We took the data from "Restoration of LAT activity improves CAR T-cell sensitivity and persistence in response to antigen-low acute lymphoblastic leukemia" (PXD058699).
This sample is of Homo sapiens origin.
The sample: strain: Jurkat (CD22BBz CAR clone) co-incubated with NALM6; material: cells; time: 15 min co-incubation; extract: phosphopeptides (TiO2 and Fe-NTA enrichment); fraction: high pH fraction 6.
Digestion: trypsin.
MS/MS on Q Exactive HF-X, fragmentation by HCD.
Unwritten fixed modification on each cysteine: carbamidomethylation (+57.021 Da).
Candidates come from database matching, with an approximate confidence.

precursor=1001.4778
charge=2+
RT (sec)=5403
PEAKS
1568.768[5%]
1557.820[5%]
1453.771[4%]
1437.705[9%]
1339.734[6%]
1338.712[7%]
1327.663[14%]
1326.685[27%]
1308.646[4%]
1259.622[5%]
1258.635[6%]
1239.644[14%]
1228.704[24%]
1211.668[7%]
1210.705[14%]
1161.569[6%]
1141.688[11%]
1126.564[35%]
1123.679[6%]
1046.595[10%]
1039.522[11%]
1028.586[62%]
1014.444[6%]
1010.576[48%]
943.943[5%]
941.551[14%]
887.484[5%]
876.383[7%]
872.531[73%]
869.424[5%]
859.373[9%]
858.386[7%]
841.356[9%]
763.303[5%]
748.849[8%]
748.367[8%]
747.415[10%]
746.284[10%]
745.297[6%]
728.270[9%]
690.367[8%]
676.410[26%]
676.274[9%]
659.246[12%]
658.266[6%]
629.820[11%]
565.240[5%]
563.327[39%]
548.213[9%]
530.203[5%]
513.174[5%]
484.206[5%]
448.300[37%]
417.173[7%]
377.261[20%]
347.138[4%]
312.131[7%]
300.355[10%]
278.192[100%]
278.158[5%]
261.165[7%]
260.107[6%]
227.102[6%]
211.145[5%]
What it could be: {"AGMSSNQSISS(+79.97)PVLDAVPR(+6.02)": "99%"}
Formula: C73[13C]6H135N24O32PS | Theoretical neutral mass: 2000.9334 Da | Error: +3.8 ppm | Bonds covered: 14 of 18 | From protein: Serine/arginine repetitive matrix protein 2 (SRRM2, Q9UQ35) | Species: Homo sapiens | Neutral mass: 2000.941 Da | Stretches of unproven order: A1-M3, P12-V13, P18-R19
Annotated peaks:
260.11  b3
261.17  y2-NH3
278.19  y2
347.14  b4
377.26  y3
417.17  int(SSNQ)
448.30  y4
530.20  b6-H2O
548.21  b6
563.33  y5
658.27  b7-H2O
659.25  b7-NH3
676.27  b7
676.41  y6
745.30  b8-H2O
746.28  b8-NH3
763.30  b8
858.39  b9-H2O
859.37  b9-NH3
872.53  y8
876.38  b9
941.55  y9-H3PO4
1028.59  y10-H3PO4
1039.52  y9
1126.56  y10
1228.70  y12-H3PO4
1239.64  y11
1326.69  y12
1437.71  y13-NH3
1557.82  y15-H3PO4
1568.77  y14